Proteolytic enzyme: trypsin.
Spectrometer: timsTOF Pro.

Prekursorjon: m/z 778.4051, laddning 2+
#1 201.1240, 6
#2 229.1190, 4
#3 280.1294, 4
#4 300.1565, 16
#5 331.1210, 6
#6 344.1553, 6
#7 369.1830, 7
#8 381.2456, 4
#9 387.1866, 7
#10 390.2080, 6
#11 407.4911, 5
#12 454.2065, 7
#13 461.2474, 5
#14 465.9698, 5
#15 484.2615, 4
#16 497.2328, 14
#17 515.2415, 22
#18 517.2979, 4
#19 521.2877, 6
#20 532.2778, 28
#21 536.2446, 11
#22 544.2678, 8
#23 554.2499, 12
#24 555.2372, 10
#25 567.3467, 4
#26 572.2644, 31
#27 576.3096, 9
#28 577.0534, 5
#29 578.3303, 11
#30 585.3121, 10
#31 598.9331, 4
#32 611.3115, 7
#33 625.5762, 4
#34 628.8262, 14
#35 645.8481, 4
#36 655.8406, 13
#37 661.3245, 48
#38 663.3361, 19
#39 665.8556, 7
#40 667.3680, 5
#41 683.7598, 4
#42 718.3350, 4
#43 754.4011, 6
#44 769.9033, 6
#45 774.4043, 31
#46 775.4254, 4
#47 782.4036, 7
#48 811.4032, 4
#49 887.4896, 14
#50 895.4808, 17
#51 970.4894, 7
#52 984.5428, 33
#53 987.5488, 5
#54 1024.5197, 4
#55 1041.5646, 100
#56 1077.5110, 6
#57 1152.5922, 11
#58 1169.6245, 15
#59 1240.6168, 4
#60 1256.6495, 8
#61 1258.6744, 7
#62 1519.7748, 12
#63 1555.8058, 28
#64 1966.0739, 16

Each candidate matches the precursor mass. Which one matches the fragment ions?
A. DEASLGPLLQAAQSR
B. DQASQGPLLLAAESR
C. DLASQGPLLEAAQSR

It's C: DLASQGPLLEAAQSR. The counts of b and y ions that match are 4 for A, 0 for B and 21 for C.

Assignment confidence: 0.99
Peak assignments: 1041.56 y10, 661.32 y6, 984.54 y9, 572.26 b6, 774.40 y7, 532.28 y5, 1555.81 p, 515.24 b5, 895.48 b9, 300.16 b3, 1169.62 y11, 497.23 b5-H2O, 887.49 y8, 628.83 y12^2, 655.84 y13-NH3^2, 554.25 b6-H2O, 1152.59 y11-NH3, 585.31 y11^2, 555.24 b6-NH3, 576.31 y11-H2O^2, 544.27 a6, 1256.65 y12, 387.19 b4, 782.40 b8, 369.18 b4-H2O, 754.40 a8, 201.12 a2, 344.16 internal ASQG, 521.29 y10^2, 390.21 y3, 769.90 p-NH3^2, 461.25 y4, 484.26 y9-NH3^2, 381.25 internal GPLL, 229.12 b2, 1024.52 b10